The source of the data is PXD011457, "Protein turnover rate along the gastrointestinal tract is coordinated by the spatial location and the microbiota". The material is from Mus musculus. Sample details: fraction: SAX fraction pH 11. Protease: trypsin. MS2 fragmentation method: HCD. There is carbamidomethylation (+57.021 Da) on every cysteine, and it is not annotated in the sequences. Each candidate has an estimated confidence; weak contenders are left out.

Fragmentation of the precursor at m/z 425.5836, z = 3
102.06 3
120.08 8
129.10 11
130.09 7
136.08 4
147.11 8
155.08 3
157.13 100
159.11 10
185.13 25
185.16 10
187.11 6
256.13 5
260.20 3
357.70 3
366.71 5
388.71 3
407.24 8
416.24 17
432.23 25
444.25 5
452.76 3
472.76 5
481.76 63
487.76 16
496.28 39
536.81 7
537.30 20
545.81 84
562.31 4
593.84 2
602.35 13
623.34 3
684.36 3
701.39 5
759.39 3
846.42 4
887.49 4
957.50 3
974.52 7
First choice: ALVSSVRQRMK (0.99)
Molecular formula: C53H99N19O15S
Calculated monoisotopic mass: 1273.7289 Da
Bonds covered: 6 of 10
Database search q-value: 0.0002
Measured neutral mass: 1273.729 Da
Residues the ladder does not order: S5-R7, Q8-M10
Explained peaks:
mz,ion
129.10,y1-H2O+
130.09,y1-NH3+
147.11,y1+
157.13,a2+
159.11,VS-CO internal
185.13,b2+
187.11,VS internal
416.24,y3-H2O+
444.25,y7-NH3++
452.76,y7++
487.76,y8-NH3++
496.28,y8++
536.81,y9-H2O++
537.30,y9-NH3++
545.81,y9++
562.31,y4+
593.84,y10-NH3++
602.35,y10++
701.39,y5-NH3+
887.49,y7-NH3+
974.52,y8-NH3+